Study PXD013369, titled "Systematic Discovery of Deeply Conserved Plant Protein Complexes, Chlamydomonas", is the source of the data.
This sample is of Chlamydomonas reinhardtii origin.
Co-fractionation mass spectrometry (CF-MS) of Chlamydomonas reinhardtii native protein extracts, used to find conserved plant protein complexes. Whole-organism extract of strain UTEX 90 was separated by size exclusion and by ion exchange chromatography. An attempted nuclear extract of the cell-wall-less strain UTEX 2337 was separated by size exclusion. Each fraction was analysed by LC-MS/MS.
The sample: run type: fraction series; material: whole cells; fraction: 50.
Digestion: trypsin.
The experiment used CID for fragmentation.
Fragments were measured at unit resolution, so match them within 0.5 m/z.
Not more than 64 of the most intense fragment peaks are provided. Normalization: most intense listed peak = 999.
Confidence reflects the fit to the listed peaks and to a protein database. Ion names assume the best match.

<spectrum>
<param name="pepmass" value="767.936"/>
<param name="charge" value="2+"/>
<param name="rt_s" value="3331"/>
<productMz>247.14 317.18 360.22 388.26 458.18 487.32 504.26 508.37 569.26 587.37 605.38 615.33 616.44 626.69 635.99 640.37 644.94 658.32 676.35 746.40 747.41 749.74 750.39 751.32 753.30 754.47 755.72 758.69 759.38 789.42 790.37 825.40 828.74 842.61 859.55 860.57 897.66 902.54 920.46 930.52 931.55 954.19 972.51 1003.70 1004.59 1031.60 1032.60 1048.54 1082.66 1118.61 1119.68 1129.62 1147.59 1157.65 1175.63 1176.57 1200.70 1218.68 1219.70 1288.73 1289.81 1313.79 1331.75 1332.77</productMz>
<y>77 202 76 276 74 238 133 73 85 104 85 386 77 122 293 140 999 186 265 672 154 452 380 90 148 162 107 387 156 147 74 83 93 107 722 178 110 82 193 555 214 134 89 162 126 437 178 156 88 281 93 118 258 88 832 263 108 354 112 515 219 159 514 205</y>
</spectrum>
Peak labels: [(247.14, "b(2)+"), (317.18, "y(3)+"), (360.22, "b(3)+"), (388.26, "y(4)+"), (487.32, "y(5)+"), (504.26, "b(5)+"), (587.37, "b(6)-H2O+"), (605.38, "b(6)+"), (615.33, "y(6)+"), (616.44, "y(6)+ M+1"), (644.94, "y(13)++"), (658.32, "b(7)-H2O+"), (676.35, "b(7)+"), (746.40, "y(7)+"), (747.41, "y(7)+ M+1"), (758.69, "prec-H2O++"), (789.42, "b(8)+"), (790.37, "b(8)+ M+1"), (859.55, "y(8)+"), (860.57, "y(8)+ M+1"), (902.54, "b(9)-H2O+"), (920.46, "b(9)+"), (930.52, "y(9)+"), (931.55, "y(9)+ M+1"), (1031.60, "y(10)+"), (1032.60, "y(10)+ M+1"), (1048.54, "b(10)+"), (1118.61, "y(11)+"), (1119.68, "y(11)+ M+1"), (1129.62, "b(11)-H2O+"), (1147.59, "b(11)+"), (1157.65, "y(12)-H2O+"), (1175.63, "y(12)+"), (1176.57, "y(12)+ M+1"), (1200.70, "b(12)-H2O+"), (1218.68, "b(12)+"), (1219.70, "b(12)+ M+1"), (1288.73, "y(13)+"), (1289.81, "y(13)+ M+1"), (1313.79, "b(13)-H2O+"), (1331.75, "b(13)+"), (1332.77, "b(13)+ M+1")]
Best hit: FVLGSTALMQVALGK
P(correct): 99%
Other candidates: nothing close
Modified residues: none
Elemental formula: C70H119N17O19S
Share of listed intensity explained: 78%
Backbone bonds with an ion: 12 of 14
Source protein: Ribosome assembly factor mrt4 (CHLRE_06g261700v5, A0A2K3DMS1)
Taxon: Chlamydomonas reinhardtii
Observed mass: 1533.857 Da